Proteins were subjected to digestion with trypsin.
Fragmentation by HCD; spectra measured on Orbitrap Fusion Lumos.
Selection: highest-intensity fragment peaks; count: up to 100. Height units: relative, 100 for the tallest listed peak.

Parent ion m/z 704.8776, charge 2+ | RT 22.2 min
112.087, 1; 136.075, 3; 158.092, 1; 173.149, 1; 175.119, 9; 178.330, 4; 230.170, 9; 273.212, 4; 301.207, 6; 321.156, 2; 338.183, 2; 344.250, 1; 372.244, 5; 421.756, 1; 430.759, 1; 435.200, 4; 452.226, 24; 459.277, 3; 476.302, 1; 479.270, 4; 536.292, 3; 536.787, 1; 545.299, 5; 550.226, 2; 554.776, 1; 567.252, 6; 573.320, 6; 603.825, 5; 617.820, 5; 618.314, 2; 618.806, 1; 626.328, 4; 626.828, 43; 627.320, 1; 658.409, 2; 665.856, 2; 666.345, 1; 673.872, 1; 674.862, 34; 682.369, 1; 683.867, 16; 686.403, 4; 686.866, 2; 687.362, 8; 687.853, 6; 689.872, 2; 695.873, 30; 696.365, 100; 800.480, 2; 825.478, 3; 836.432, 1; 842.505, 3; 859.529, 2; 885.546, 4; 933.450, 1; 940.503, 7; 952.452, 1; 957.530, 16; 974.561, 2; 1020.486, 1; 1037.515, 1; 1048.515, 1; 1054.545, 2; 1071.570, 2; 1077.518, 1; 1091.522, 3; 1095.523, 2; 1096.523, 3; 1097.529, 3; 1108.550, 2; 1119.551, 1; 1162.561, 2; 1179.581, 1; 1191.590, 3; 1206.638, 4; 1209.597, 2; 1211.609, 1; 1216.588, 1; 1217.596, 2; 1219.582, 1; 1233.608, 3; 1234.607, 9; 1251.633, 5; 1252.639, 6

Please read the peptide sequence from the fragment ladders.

Since the precursor at m/z 704.8776 has charge 2+, its neutral mass is 1407.741 Da.

Reading the y ions from the C-terminus, with water plus a proton (19.018) as the start:
y1 175.119: +156.101 = R
y2 338.183: +163.064 = Y
y3 452.226: +114.043 = N
y4 567.252: +115.026 = D
y6 836.432: +269.180 = a gap that may be L/I + R (this step gives no order)
y8 1037.515: +201.083 = a gap that may be N + S (this step gives no order)
y9 1108.550: +71.035 = A
From the last y ion to the intact peptide (MH+): 300.20 = A with the terminal +229.16

b series, N-terminal end first, starting from the mass of a proton (1.007):
b1 301.207: +300.200 = A with the terminal +229.16
b2 372.244: +71.037 = A
b3 459.277: +87.033 = S
b4 573.320: +114.043 = N
b5 686.403: +113.083 = L/I
b6 842.505: +156.102 = R
b7 957.530: +115.025 = D
b8 1071.570: +114.040 = N
From the end of the b ladder to the whole peptide (MH+, less water): 319.17 = a gap that may be R + Y (this step gives no order)

The spectrum matches [TMT6plex]-AASNLRDNYR, whose calculated mass is 1407.742 Da. The masses do not tell L from I, so that choice is not read from the ladders.

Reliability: 99%
Matched peaks: 175.12 = y1+ | 338.18 = y2+ | 452.23 = y3+ | 567.25 = y4+ | 836.43 = y6+ | 1037.52 = y8+ | 1108.55 = y9+ | 554.78 = y9++ | 301.21 = b1+ | 372.24 = b2+ | 459.28 = b3+ | 573.32 = b4+ | 686.40 = b5+ | 842.51 = b6+ | 421.76 = b6++ | 957.53 = b7+ | 479.27 = b7++ | 1071.57 = b8+ | 536.29 = b8++ | 617.82 = b9++ | 158.09 = y1-NH3+ | 321.16 = y2-NH3+ | 435.20 = y3-NH3+ | 550.23 = y4-NH3+ | 933.45 = y7-NH3+ | 1020.49 = y8-NH3+ | 1091.52 = y9-NH3+ | 825.48 = b6-NH3+ | 940.50 = b7-NH3+ | 1054.55 = b8-NH3+ | 273.21 = a1+ | 344.25 = a2+ | 658.41 = a5+ | 695.87 = p-H2O++ | 696.37 = p-NH3++ | 112.09 = Imm-R-NH3 | 136.08 = Imm-Y | 230.17 = intact tag